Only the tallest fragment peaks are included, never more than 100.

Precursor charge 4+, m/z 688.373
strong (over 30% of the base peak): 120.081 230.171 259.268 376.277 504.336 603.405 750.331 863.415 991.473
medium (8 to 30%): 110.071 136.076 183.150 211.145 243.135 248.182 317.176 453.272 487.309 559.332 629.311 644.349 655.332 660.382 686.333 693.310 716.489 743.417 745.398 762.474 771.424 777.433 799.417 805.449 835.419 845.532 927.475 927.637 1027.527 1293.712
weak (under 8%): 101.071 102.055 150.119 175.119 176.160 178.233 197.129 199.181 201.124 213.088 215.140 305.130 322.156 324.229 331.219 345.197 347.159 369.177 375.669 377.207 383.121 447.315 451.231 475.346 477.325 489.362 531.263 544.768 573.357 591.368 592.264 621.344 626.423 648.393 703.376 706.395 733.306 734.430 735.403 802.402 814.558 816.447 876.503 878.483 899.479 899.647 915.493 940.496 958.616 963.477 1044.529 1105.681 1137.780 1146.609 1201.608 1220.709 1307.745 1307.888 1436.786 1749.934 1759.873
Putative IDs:
1) [TMT6plex]-M[Oxidation]SNDGLQPLIESDFIEIVQK[TMT6plex] [0.99]
Calculated monoisotopic mass: 2749.4614 Da; Protein: D-3-phosphoglycerate dehydrogenase (serA, P35136); Protein positions: 10-29; Protein's organism: Bacillus subtilis; Neutral mass: 2749.463 Da
Fragment ions: 376.277: y1, 504.336: y2, 603.405: y3, 716.489: y4, 845.532: y5, 958.616: y6, 1105.681: y7, 1220.709: y8, 1307.745: y9, 1436.786: y10, 377.207: b1, 693.310: b4, 750.331: b5, 863.415: b6, 991.473: b7, 1201.608: b9, 487.309: y2-NH3, 629.311: b4-CH4SO, 686.333: b5-CH4SO, 733.306: b5-NH3, 799.417: b6-CH4SO, 927.475: b7-CH4SO, 835.419: a6, 963.477: a7, 324.229: internal PLI, 453.272: internal PLIE, 655.332: internal PLIESD, 101.071: immonium Q, 102.055: immonium E, 120.081: immonium F, 230.171: cleaved tag

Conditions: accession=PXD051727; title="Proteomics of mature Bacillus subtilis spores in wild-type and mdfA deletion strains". Organism: Bacillus subtilis PY79. The sample: strain: PY79; material: mature spores; extract: high pH reversed-phase peptide fraction; fraction: 4. Peptides were generated by digestion with trypsin. Instrument for these spectra: Orbitrap Fusion.